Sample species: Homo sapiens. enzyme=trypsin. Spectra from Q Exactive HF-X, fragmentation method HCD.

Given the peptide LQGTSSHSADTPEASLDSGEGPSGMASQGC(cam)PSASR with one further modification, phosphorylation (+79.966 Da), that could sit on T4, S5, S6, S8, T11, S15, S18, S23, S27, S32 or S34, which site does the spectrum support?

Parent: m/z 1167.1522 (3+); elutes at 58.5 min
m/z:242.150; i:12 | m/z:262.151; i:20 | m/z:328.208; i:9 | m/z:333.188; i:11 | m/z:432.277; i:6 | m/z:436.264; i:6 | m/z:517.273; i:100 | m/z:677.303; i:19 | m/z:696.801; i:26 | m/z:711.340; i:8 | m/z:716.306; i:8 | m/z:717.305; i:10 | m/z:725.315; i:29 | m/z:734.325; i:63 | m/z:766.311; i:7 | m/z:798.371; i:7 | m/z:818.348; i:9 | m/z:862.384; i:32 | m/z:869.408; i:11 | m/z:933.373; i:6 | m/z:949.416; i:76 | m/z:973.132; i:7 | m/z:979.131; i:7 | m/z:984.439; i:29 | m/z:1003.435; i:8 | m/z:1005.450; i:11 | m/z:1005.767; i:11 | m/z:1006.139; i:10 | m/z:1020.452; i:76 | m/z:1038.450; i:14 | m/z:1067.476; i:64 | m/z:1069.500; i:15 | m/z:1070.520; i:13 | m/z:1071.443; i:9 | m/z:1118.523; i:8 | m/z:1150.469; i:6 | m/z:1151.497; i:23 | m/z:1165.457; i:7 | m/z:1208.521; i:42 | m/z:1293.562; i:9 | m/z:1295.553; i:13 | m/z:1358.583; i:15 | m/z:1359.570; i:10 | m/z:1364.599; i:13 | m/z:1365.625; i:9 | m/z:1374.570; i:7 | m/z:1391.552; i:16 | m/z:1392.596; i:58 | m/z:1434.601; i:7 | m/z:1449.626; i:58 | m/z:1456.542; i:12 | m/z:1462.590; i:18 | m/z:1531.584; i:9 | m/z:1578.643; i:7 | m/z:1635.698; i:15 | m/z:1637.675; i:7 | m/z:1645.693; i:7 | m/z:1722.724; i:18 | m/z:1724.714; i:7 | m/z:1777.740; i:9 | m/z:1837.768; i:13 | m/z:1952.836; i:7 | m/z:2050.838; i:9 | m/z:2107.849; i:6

The evidence from b8 at 798.371, b9 at 869.408 and b10 at 984.439 fits T11 and not S8. What is seen for b11 at 1165.457, b13 at 1391.552 and b14 at 1462.590 fits T11 and does not fit S15. T11 accounts for b7 at 711.340, b9 at 869.408 and b10 at 984.439, which S6 cannot do. The site turns out to be T11: LQGTSSHSADT(ph)PEASLDSGEGPSGMASQGC(cam)PSASR.

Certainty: very high, 99%
Fragment ions:
mz,ion
242.150,b2
262.151,y2
333.188,y3
517.273,y5
677.303,y6
696.801,y14++
711.340,b7
716.306,y7-H2O
717.305,y7-NH3
725.315,y15++
734.325,y7
766.311,b15-H2O++
798.371,b8
818.348,y17++
862.384,y8
869.408,b9
949.416,y9
984.439,b10
1003.435,y10-NH3
1005.450,b21-H3PO4++
1020.452,y10
1067.476,b11-H3PO4
1151.497,y11
1165.457,b11
1208.521,y12
1293.562,b13-H3PO4
1295.553,y13
1364.599,b14-H3PO4
1374.570,y14-H2O
1391.552,b13
1392.596,y14
1449.626,y15
1462.590,b14
1531.584,b15-H2O
1578.643,y16
1635.698,y17
1645.693,b16-NH3
1722.724,y18
1777.740,b17
1837.768,y19
1952.836,b20-H3PO4
2050.838,b20
2107.849,b21